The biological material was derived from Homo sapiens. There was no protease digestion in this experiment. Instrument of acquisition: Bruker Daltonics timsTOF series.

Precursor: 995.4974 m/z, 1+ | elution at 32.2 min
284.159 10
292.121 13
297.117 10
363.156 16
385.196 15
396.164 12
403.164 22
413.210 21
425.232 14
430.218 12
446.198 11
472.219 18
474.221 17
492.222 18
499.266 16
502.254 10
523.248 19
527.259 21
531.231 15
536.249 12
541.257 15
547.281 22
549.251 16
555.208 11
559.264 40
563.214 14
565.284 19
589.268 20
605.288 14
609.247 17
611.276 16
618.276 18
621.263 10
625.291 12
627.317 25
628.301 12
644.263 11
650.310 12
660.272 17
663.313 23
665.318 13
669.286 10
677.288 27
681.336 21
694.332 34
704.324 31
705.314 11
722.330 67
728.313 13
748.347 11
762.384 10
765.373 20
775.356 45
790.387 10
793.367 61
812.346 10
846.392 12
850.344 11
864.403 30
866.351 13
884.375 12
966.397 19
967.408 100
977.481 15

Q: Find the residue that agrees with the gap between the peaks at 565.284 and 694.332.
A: Here the gap is 129.048, a match for glutamate (E) with its residue mass of 129.043.

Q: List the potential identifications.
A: STIEQYAAL 99%

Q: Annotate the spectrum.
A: 541.257 b5-H2O; 559.264 b5; 565.284 y5; 694.332 y6; 704.324 b6-H2O; 705.314 b6-NH3; 722.330 b6; 765.373 a7; 775.356 b7-H2O; 790.387 y7-NH3; 793.367 b7; 846.392 b8-H2O; 864.403 b8; 977.481 precursor-H2O

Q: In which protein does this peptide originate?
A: Potassium voltage-gated channel subfamily KQT member 1 (KCNQ1, P51787), residues 143 to 151.

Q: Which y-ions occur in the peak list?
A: y5 and y6.